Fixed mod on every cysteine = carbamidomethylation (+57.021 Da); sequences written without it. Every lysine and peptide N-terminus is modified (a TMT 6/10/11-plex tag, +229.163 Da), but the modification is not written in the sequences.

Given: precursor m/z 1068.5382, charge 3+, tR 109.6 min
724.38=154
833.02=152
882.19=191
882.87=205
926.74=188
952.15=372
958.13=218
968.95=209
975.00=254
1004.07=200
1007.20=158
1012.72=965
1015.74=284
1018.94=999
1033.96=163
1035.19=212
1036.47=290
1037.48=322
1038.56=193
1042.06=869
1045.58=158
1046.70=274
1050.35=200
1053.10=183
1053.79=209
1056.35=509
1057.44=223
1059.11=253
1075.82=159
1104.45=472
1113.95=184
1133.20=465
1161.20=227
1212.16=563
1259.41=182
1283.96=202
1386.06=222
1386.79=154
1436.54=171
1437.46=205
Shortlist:
1. LADQCTGLQGFLVFHSFGGGTGSGFTSLL (probable, 85%)
PTMs: only the fixed ones | Chemical formula: C142[13C]4H220N35[15N]O43S | Calculated mass: 3202.5960 Da | Precursor mass error: -1.0 ppm | Explained intensity: 12% | Cleavages seen: 4 of 28 | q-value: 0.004 | Neutral mass: 3202.593 Da | Residues the ladder does not order: L1-F17, G20-T21, S23-L29
Fragment annotation: 1212.16 b21^2; 1133.20 b19^2; 1053.79 y12; 724.38 y7

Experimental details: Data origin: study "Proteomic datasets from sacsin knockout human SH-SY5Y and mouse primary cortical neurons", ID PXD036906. Sample: Mus musculus. The peptides come from proteins digested with trypsin. Ion dissociation was performed by CID. Fragment tolerance: 0.5 m/z.